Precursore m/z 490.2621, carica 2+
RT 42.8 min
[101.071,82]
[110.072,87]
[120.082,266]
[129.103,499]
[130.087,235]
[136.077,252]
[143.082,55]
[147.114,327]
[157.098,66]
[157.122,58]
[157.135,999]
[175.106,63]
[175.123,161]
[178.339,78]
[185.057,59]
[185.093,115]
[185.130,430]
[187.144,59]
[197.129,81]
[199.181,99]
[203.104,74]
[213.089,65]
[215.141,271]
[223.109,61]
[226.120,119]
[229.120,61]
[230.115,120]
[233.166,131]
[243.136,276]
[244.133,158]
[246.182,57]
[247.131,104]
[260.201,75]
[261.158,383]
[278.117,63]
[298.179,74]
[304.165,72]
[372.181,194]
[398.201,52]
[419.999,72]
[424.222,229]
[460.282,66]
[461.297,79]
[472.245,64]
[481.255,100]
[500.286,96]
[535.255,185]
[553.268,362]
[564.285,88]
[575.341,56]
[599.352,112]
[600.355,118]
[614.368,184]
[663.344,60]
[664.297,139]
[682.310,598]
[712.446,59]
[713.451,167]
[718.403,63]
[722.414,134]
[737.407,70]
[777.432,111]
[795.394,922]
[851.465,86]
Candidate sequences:
* ALLEEYNK - 0.99
Modified residues: none
Elemental formula: C44H70N10O15
Theoretical neutral mass: 978.5022 Da
Error: +7.6 ppm
Matched intensity: 62%
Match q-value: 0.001
Order not shown by the fragments: A1-L2
Matched peaks:
129.103: y1-18
130.087: y1-17
136.077: Y immonium
147.114: y1
157.135: a2
185.130: b2
215.141: internal-LE-28
243.136: internal-LE
244.133: y2-17
261.158: y2
278.117: internal-YN
372.181: internal-LEE
398.201: y6^2
424.222: y3
481.255: p-18^2
535.255: y4-18
553.268: y4
664.297: y5-18
682.310: y5
795.394: y6

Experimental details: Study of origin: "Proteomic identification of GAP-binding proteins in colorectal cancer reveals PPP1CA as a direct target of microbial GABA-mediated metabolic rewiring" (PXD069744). Species of origin: Homo sapiens. Peptides were produced with trypsin as the protease. Instrument and fragmentation method: Orbitrap Fusion Lumos, HCD.